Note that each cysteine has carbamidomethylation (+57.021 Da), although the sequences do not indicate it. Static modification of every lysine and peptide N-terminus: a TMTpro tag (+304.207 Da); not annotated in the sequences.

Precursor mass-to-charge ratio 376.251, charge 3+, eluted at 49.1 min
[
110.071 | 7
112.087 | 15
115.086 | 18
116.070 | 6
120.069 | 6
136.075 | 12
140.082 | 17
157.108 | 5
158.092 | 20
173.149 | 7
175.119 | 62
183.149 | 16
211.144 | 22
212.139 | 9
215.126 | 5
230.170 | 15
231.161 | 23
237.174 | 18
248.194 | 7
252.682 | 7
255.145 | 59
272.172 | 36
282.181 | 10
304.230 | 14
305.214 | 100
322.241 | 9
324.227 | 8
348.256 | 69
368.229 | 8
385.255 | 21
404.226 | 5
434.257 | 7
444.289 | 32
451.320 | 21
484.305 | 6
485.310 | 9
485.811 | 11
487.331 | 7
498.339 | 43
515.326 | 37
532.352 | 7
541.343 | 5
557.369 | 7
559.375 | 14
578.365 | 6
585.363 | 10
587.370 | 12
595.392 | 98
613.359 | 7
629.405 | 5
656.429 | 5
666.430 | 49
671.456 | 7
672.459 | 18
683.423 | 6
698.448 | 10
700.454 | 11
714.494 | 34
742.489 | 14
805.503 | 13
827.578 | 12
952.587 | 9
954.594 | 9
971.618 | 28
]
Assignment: RAPLLPR (confidence 0.50) or RAPILPR (confidence 0.50)
Peaks accounted for (best match): 112.09 is immonium R-NH3, 157.11 is y_1-H2O, 158.09 is y_1-NH3, 175.12 is y_1, 183.15 is int PL-CO, 211.14 is int PL, 231.16 is b_1++, 255.15 is y_2-NH3, 272.17 is y_2, 282.18 is int APL, 305.21 is whole tag, 324.23 is int PLL, 368.23 is y_3-NH3, 385.26 is y_3, 498.34 is y_4, 515.33 is b_2-NH3, 532.35 is b_2, 578.37 is y_5-NH3, 595.39 is y_5, 629.41 is b_3, 666.43 is y_6, 714.49 is a_4, 742.49 is b_4

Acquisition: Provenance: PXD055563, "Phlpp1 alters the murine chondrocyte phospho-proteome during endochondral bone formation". The sample was obtained from Mus musculus. Protein digestion was performed with trypsin. For these measurements the instrument was Orbitrap Fusion Lumos.